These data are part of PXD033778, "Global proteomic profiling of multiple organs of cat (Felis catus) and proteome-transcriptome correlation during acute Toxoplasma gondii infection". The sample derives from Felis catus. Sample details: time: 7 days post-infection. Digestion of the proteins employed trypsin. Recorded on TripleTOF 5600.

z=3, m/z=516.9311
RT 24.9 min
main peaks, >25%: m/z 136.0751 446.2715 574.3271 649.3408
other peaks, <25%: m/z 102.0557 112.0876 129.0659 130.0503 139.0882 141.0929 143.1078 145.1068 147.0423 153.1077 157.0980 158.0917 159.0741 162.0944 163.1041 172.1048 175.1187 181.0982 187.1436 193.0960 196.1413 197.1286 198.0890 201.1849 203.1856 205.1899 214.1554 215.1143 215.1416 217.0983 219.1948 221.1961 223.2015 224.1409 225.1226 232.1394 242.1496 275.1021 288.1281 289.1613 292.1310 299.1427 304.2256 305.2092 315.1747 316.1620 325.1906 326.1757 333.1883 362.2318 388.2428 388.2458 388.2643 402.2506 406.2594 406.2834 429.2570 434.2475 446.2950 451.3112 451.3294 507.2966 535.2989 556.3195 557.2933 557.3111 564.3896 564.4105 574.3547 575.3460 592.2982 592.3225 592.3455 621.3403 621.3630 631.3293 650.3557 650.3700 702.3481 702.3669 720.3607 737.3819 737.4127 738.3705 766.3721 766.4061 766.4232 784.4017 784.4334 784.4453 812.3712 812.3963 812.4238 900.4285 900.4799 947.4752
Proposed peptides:
#1 [iTRAQ8plex]-TEGGYYQITGR: 0.99
Chemical formula: C61[13C]7H105N18[15N]O22
Error: -11.1 ppm
Matched intensity: 60%
Bond coverage: 10 of 10
Precursor neutral mass: 1547.771 Da
Order not shown by the fragments: none
Fragment annotation:
| m/z | ion |
|---|---|
| 136.0751 | Imm-Y |
| 649.3408 | b4 |
| 446.2715 | y4 |
| 574.3271 | y5 |
| 333.1883 | y3 |
| 737.3819 | y6 |
| 557.3111 | y5-NH3 |
| 175.1187 | y1 |
| 158.0917 | y1-NH3 |
| 812.3963 | b5 |
| 592.3225 | b3 |
| 406.2594 | b1 |
| 316.1620 | y3-NH3 |
| 535.2989 | b2 |
| 232.1394 | y2 |
| 215.1143 | y2-NH3 |
| 556.3195 | y5-H2O |
| 214.1554 | int(QI-CO) |
| 305.2092 | intact tag |
| 631.3293 | b4-H2O |
| 112.0876 | Imm-R-NH3 |
| 242.1496 | int(QI) |
| 720.3607 | y6-NH3 |
| 159.0741 | int(TG) |
| 315.1747 | y3-H2O |
| 102.0557 | Imm-E |